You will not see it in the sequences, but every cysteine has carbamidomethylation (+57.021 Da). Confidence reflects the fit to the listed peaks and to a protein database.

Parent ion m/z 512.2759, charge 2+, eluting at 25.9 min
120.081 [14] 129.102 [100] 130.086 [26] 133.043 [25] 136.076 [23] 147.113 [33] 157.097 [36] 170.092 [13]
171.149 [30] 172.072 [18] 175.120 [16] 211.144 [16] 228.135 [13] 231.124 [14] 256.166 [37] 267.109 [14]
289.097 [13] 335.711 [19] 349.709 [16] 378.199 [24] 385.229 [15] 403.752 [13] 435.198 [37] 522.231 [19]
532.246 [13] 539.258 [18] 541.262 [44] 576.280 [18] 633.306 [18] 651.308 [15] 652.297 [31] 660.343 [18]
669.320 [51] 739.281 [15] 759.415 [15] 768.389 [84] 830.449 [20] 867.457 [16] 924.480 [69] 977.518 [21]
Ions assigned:
147.113 → y1 +K
378.199 → y4 +SGS
541.262 → y5 +Y
669.320 → y6 +Q
768.389 → y7 +V
867.457 → y8 +V
924.480 → y9 +G
157.097 → b2 +VG
256.166 → b3 +V
130.086 → y1-NH3
651.308 → y6-H2O
652.297 → y6-NH3
129.102 → a2
228.135 → int. VQ
136.076 → immonium Y
Candidate peptides:
1) VGVVQYSGSK, 99%
Mods: none
Chemical formula: C45H74N12O15
Intensity explained: 57%
Protein match: VWFA domain-containing protein (col6a1, A0A8P4GLQ6)
Stretches of unproven order: S7-S9

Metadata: The biological material was derived from Dicentrarchus labrax. Conditions of this sample: material: blood serum. Protease used: trypsin. The instrument in this experiment was Orbitrap Exploris 480.